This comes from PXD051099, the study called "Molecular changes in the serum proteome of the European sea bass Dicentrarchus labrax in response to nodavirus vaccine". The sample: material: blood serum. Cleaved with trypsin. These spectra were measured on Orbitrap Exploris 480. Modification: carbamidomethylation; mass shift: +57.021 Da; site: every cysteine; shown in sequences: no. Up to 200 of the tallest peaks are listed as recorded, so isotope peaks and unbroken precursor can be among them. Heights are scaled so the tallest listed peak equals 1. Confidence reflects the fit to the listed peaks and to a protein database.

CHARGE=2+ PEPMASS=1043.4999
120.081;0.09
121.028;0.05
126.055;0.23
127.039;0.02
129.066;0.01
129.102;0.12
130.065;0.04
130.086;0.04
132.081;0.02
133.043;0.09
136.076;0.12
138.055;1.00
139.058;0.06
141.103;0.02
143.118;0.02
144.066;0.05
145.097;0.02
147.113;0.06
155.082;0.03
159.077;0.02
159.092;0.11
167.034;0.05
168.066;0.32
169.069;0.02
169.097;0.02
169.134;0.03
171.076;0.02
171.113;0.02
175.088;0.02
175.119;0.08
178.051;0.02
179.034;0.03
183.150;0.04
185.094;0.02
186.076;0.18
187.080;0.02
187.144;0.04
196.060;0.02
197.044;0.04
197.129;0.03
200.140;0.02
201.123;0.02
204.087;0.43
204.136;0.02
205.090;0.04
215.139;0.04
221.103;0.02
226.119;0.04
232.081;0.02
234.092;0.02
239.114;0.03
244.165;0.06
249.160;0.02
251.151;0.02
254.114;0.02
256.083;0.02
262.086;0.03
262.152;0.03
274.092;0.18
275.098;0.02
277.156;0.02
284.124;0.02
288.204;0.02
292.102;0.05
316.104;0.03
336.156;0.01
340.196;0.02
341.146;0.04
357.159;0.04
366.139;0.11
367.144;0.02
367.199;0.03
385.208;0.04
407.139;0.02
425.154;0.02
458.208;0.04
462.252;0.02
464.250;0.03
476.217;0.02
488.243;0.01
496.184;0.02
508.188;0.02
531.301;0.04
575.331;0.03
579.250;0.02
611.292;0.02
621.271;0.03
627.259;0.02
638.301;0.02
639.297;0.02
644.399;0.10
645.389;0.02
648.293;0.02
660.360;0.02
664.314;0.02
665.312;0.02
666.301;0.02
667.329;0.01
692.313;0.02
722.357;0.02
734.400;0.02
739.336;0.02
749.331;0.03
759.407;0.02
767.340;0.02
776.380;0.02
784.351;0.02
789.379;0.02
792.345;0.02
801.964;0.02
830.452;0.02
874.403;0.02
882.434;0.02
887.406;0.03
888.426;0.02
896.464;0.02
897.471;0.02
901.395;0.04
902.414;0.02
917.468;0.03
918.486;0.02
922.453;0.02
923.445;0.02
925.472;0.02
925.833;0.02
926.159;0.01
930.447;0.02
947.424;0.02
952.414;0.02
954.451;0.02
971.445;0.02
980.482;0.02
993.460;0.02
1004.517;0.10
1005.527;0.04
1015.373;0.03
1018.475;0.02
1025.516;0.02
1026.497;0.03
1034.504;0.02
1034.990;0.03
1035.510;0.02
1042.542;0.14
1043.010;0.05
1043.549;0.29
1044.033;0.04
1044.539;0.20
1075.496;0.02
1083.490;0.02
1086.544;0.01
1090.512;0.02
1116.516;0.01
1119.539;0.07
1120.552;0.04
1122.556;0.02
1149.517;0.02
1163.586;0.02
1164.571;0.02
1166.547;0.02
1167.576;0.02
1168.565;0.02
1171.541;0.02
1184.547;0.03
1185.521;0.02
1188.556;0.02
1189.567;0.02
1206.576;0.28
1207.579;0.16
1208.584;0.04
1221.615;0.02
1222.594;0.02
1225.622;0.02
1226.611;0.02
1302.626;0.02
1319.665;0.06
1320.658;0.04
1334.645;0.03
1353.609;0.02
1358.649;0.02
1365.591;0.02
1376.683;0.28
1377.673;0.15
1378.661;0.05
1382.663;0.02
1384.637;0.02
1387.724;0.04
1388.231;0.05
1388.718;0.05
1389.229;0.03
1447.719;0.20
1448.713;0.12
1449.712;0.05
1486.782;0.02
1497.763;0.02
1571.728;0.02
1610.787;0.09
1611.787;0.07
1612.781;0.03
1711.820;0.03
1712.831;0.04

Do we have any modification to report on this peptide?
No, none.

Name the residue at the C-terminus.
R = arginine.

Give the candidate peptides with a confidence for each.
LTCTYAGISDSSADIGWIR
Confidence in the match: firm, 99%

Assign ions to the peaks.
m/z 1206.576: y11
m/z 1376.683: y13
m/z 1447.719: y14
m/z 1207.579: y11 13C
m/z 136.076: Imm-Y
m/z 1448.713: y14 13C
m/z 159.092: Imm-W
m/z 644.399: y5
m/z 1004.517: y9
m/z 133.043: Imm-C(cam)
m/z 1610.787: y15
m/z 175.119: y1
m/z 1611.787: y15 13C
m/z 1119.539: y10
m/z 1319.665: y12
m/z 1449.712: y14 13C2
m/z 1005.527: y9 13C
m/z 215.139: b2
m/z 1320.658: y12 13C
m/z 357.159: b3-H2O
m/z 1712.831: y16 13C
m/z 531.301: y4
m/z 1208.584: y11 13C2
m/z 1120.552: y10 13C
m/z 458.208: b4-H2O
m/z 187.144: a2
m/z 1711.820: y16
m/z 917.468: y8
m/z 621.271: b5-H2O
m/z 1034.990: parent-NH3^2
m/z 749.331: b7-H2O
m/z 1612.781: y15 13C2
m/z 197.129: b2-H2O
m/z 1188.556: y11-H2O
m/z 476.217: b4
m/z 759.407: y6
m/z 1302.626: y12-NH3
m/z 288.204: y2
m/z 1189.567: y11-H2O 13C
m/z 830.452: y7
m/z 1034.504: parent-H2O^2
m/z 1358.649: y13-H2O
m/z 767.340: b7
m/z 692.313: b6-H2O
m/z 496.184: internal CTYA
m/z 336.156: internal TYA